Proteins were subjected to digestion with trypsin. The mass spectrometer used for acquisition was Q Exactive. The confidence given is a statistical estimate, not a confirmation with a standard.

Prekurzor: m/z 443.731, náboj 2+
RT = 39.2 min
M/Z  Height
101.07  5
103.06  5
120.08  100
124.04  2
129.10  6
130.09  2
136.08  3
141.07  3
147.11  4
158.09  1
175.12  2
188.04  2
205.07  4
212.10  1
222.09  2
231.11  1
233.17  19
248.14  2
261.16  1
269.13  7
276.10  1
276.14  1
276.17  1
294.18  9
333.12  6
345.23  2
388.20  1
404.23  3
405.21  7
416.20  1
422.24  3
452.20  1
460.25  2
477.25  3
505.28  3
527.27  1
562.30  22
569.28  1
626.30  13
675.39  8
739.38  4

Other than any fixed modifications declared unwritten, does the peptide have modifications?
Yes, report oxidation on M4.

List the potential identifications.
1. FLGM(ox)QFK - 0.99

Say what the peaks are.
imm Q at 101.07 | imm F at 120.08 | y1-18 at 129.10 | y1-17 at 130.09 | y1 at 147.11 | internal-GM(ox) at 205.07 | a2 at 233.17 | internal-QF-28 at 248.14 | b2 at 261.16 | internal-M(ox)Q at 276.10 | internal-QF at 276.14 | y2 at 294.18 | internal-GM(ox)Q at 333.12 | y3-18 at 404.23 | y3-17 at 405.21 | y3 at 422.24 | y4-64 at 505.28 | y5-64 at 562.30 | y4 at 569.28 | y5 at 626.30 | y6-64 at 675.39 | y6 at 739.38

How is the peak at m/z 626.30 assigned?
The peak at m/z 626.30 comes from y5, that is, the last 5 residues (GMQFK), charge 1+.

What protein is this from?
Flagellar filament outer layer protein FlaA (HMPREF9195_00014, A0AA87NNU0, Treponema medium), residues 86 to 92.